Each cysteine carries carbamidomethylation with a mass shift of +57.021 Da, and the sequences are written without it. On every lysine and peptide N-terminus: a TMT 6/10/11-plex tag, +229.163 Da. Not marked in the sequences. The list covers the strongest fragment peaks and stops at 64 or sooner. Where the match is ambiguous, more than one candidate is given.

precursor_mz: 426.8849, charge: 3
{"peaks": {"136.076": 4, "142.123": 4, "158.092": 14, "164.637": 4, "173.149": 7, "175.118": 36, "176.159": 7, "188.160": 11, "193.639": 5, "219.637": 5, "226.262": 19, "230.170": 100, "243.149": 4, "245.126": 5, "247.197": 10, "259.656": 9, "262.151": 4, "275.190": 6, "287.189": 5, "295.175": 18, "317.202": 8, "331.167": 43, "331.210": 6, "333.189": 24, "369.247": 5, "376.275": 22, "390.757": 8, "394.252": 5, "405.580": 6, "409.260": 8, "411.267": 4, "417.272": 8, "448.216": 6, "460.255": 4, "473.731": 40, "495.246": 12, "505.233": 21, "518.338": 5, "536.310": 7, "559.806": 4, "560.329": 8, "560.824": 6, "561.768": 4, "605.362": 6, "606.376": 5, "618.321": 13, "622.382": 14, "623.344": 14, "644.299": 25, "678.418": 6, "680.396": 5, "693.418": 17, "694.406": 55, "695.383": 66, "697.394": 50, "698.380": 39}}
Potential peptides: {"RCDIGDASR": 0.99}
Molecular formula: C47[13C]4H88N17[15N]O18S
Theoretical neutral mass: 1277.6349 Da
Share of listed intensity explained: 39%
Cleavages seen: 7 of 8
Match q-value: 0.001
Protein match: Terminal uridylyltransferase 4 (TUT4, Q5TAX3)
Species: Homo sapiens
Observed mass: 1277.633 Da
Order taken from the database: C2-D3
Assigned peaks: [(158.09, "y1-NH3"), (175.12, "y1"), (193.64, "b1²⁺"), (230.17, "tag ion"), (245.13, "y2-NH3"), (262.15, "y2"), (331.17, "b3²⁺"), (333.19, "y3"), (448.22, "y4"), (473.73, "b6²⁺"), (505.23, "y5"), (618.32, "y6"), (644.30, "b3-NH3")]

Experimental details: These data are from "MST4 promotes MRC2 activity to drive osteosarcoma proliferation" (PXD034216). Origin (species): Homo sapiens. Sample conditions: strain: SaOS-2; material: osteosarcoma cells; tmt mix: MST4 overexpression and empty vector control, three replicates each. Digestion of the proteins employed trypsin. Spectra were acquired by HCD fragmentation; the instrument was Orbitrap Fusion.